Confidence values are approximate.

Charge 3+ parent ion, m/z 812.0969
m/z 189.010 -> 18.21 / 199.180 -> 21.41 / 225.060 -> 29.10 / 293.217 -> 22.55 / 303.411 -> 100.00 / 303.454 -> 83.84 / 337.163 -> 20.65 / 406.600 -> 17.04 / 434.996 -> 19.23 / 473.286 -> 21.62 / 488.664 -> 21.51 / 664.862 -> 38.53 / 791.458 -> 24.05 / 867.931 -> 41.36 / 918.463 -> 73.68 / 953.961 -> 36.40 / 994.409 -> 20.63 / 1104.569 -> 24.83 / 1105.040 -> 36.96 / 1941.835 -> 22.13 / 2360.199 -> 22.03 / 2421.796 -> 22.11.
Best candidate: LLSTLATGAYDGEVRIWDLANR 0.90
Modified residues: none | Calculated monoisotopic mass: 2433.2652 Da | Intensity explained: 35% | Bonds covered: 6 of 21 | From protein: DDB1- and CUL4-associated factor 13 (Dvir\GJ13858, B4LH67) | Residues: 78-99 | Species: Drosophila virilis | Order taken from the database: S3-L5, G8-D11, G12-D18, L19-R22
Interpreted peaks:
- a2, 199.180
- y4, 473.286
- y11²⁺, 664.862
- y15²⁺, 867.931
- y16²⁺, 918.463
- y17²⁺, 953.961
- y20²⁺, 1104.569

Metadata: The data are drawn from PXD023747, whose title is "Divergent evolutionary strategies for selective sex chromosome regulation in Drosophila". Taxon: Drosophila virilis. Sample details: treatment: FLAG pull-down of MSL2vir-FLAG; extract: anti-FLAG affinity purification, on-bead tryptic digest. Cleaved with trypsin. Tandem mass spectra were obtained on Q Exactive HF by means of HCD fragmentation.